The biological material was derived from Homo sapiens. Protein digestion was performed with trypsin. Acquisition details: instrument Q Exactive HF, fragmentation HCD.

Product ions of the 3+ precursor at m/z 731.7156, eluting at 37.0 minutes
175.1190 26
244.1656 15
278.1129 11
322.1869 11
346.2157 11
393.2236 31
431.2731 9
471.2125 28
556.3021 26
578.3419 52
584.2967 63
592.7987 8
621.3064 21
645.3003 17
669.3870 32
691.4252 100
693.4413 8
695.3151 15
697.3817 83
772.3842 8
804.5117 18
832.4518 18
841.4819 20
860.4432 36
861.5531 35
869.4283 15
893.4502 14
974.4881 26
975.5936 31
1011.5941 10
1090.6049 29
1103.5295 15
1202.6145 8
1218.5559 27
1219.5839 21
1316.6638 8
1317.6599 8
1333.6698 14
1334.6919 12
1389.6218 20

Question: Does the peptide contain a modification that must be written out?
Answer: Yes, it bears carbamidomethylation on C4 and carbamidomethylation on K15.

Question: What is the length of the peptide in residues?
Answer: 18 residues long.

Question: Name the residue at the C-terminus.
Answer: Arginine, written R.

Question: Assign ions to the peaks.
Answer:
175.1190 → y1 +R
322.1869 → y2 +F
393.2236 → y3 +A
578.3419 → y4 +K[+57.0215]
691.4252 → y5 +I
346.2157 → y5 2+
804.5117 → y6 +I
431.2731 → y7 2+ +G
1090.6049 → y9 +DN
471.2125 → b4
584.2967 → b5 +I
697.3817 → b6 +I
860.4432 → b7 +Y
974.4881 → b8 +N
1103.5295 → b9 +E
1218.5559 → b10 +D
1389.6218 → b12 +NG
695.3151 → b12 2+
1202.6145 → y10-NH3
1316.6638 → y11-NH3
556.3021 → a5
669.3870 → a6
832.4518 → a7
278.1129 → internal YN
1317.6599 → y11-NH3 13C

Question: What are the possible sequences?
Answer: RGPC[+57.0215]IIYNEDNGIIK[+57.0215]AFR, probability 90%

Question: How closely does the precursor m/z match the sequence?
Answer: Using the theoretical m/z of 731.7126, one obtains an error of +4.1 ppm.

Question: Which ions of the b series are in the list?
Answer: b4, b5, b6, b7, b8, b9, b10 and b12.

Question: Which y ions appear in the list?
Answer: y1, y2, y3, y4, y5, y6, y7 and y9.